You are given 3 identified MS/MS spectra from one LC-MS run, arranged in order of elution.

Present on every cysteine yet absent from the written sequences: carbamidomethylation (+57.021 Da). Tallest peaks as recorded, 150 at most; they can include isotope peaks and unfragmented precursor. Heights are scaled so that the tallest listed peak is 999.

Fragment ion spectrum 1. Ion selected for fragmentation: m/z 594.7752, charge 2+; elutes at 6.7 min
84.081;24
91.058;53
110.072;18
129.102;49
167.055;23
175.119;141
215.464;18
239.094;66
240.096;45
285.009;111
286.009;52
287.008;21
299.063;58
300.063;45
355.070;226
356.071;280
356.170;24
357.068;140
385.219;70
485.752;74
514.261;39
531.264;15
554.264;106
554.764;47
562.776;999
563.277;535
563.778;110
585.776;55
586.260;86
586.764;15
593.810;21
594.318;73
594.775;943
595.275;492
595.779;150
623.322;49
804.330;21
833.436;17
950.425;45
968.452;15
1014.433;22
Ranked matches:
1. RIDEHM[Oxidation]TDR: 90%
Theoretical neutral mass: 1187.5353 Da
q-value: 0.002
Assigned peaks:
110.072: immonium H
175.119: y1
385.219: b3
514.261: b4
562.776: prec-CH4SO^2
563.277: prec-CH4SO^2 13C
563.778: prec-CH4SO^2 13C2
585.776: prec-H2O^2
586.260: prec-NH3^2
586.764: prec-NH3^2 13C
594.775: prec^2
595.275: prec^2 13C
595.779: prec^2 13C2
804.330: y6
1014.433: b8

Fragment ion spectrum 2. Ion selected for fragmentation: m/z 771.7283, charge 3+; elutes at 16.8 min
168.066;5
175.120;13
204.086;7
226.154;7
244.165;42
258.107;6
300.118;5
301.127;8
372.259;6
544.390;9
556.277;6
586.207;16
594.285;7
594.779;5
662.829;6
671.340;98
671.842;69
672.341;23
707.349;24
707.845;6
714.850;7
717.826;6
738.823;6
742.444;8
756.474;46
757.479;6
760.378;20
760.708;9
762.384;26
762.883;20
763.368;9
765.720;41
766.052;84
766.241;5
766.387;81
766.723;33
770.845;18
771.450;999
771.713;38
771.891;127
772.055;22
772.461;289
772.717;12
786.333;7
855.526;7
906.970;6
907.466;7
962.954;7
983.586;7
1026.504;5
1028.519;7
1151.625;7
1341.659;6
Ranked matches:
1. QEDKNNESEKQQIQIEKPK: 90%
Theoretical neutral mass: 2312.1608 Da
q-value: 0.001
Assigned peaks:
226.154: y2-H2O
244.165: y2
258.107: b2
372.259: y3
742.444: y6
765.720: prec-H2O^3
766.052: prec-NH3^3
766.387: prec-NH3^3 13C
766.723: prec-NH3^3 13C2
855.526: y7
906.970: y15^2
907.466: y15^2 13C
962.954: b16-NH3^2
983.586: y8
1026.504: b17-H2O^2
1028.519: y17^2

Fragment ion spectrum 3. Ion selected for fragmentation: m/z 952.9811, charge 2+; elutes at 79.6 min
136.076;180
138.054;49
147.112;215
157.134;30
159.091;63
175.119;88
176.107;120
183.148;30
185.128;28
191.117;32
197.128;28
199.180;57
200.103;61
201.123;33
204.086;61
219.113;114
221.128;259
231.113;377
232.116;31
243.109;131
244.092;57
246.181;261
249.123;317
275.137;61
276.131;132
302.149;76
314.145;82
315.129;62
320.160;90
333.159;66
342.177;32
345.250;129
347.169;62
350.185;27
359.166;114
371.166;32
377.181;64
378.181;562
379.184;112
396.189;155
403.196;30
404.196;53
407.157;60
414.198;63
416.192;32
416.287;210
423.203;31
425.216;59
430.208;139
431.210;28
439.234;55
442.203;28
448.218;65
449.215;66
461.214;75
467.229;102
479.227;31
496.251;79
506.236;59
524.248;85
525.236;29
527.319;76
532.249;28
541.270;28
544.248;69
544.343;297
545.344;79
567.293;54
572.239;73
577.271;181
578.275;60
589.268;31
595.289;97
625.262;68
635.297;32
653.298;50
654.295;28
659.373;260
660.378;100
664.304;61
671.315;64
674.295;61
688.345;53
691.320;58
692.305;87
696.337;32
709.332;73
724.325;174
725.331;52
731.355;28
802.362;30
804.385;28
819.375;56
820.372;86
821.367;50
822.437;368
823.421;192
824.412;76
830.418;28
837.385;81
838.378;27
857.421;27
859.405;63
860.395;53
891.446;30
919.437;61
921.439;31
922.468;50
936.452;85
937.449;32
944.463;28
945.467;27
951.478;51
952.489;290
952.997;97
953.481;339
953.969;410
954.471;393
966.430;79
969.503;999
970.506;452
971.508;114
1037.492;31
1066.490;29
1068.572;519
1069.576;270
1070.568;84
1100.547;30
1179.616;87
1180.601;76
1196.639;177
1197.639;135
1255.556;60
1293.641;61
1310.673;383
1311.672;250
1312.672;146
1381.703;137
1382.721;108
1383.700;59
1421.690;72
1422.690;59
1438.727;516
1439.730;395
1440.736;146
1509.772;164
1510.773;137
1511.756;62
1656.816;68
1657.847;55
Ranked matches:
1. FTFAGANQVFYDQAVVK: 99%
Theoretical neutral mass: 1903.9468 Da
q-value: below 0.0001
From protein: ATP synthase F(1) complex subunit delta, mitochondrial (100113953, A0A7M6UVF9)
Assigned peaks:
136.076: immonium Y
147.112: y1
191.117: int(FA-CO)
200.103: int(QA)
219.113: int(FA)
221.128: a2
231.113: b2-H2O
232.116: b2-H2O 13C
243.109: int(NQ)
244.092: int(DQ)
246.181: y2
249.123: b2
302.149: int(TFA-H2O)
314.145: int(ANQ)
315.129: int(DQA)
320.160: int(TFA)
342.177: int(NQV)
345.250: y3
347.169: int(FAGA)
371.166: int(GANQ)
377.181: int(TFAG)
378.181: b3-H2O
379.184: b3-H2O 13C
396.189: b3
407.157: int(YDQ)
414.198: int(DQAV)
416.287: y4
439.234: a4
449.215: b4-H2O
467.229: b4
496.251: a5
506.236: b5-H2O
524.248: b5
525.236: int(VFYD)
527.319: y5-NH3
544.343: y5
545.344: y5 13C
567.293: a6
577.271: b6-H2O
578.275: b6-H2O 13C
595.289: b6
659.373: y6
660.378: y6 13C
691.320: b7-H2O
692.305: b7-NH3
709.332: b7
819.375: b8-H2O
820.372: b8-NH3
822.437: y7
837.385: b8
919.437: b9-NH3
936.452: b9
937.449: b9 13C
944.463: prec-NH3^2
969.503: y8
970.506: y8 13C
971.508: y8 13C2
1066.490: b10-NH3
1068.572: y9
1069.576: y9 13C
1179.616: y10-NH3
1196.639: y10
1197.639: y10 13C
1293.641: y11-NH3
1310.673: y11
1311.672: y11 13C
1312.672: y11 13C2
1381.703: y12
1421.690: y13-NH3
1422.690: y13-NH3 13C
1438.727: y13
1439.730: y13 13C
1440.736: y13 13C2
1509.772: y14
1510.773: y14 13C
1656.816: y15

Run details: Sample origin: Nasonia vitripennis. Proteolysis: trypsin. Instrument = Q Exactive HF.